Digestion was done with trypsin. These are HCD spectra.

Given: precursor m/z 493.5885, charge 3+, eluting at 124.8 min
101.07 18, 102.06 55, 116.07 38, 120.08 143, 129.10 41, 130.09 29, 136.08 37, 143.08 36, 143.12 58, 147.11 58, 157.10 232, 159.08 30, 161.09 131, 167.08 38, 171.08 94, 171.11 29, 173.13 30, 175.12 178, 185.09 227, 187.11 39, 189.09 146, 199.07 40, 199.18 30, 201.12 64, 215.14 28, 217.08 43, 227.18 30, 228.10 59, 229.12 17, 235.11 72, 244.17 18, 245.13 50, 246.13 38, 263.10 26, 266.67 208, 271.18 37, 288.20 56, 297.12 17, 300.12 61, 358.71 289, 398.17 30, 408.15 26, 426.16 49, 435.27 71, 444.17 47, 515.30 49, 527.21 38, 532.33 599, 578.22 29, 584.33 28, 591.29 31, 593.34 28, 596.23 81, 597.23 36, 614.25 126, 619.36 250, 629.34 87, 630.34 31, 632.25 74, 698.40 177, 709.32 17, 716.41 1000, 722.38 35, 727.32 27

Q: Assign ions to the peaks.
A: 102.06 is imm(E) | 120.08 is imm(F) | 157.10 is internal PS-CO | 159.08 is internal TG | 161.09 is a2+ | 167.08 is internal PS-H2O | 171.08 is b2-H2O+ | 173.13 is internal SL-CO | 175.12 is y1+ | 185.09 is internal PS | 189.09 is b2+ | 199.07 is internal SE-H2O | 201.12 is internal SL | 217.08 is internal SE | 245.13 is internal PF | 266.67 is y4++ | 271.18 is y2-NH3+ | 288.20 is y2+ | 300.12 is b3-H2O+ | 358.71 is y6++ | 435.27 is y3+ | 515.30 is y4-NH3+ | 532.33 is y4+ | 619.36 is y5+ | 632.25 is b7-H2O+ | 698.40 is y6-H2O+ | 716.41 is y6+

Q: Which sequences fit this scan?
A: TSESTGSLPSPFLR
Match probability: 99%
Not ruled out: -

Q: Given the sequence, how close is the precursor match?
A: The calculated value is m/z 493.5877, and the resulting error is +1.6 ppm.

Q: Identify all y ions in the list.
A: y1, y2, y3, y4, y5 and y6.

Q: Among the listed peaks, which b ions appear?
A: b2.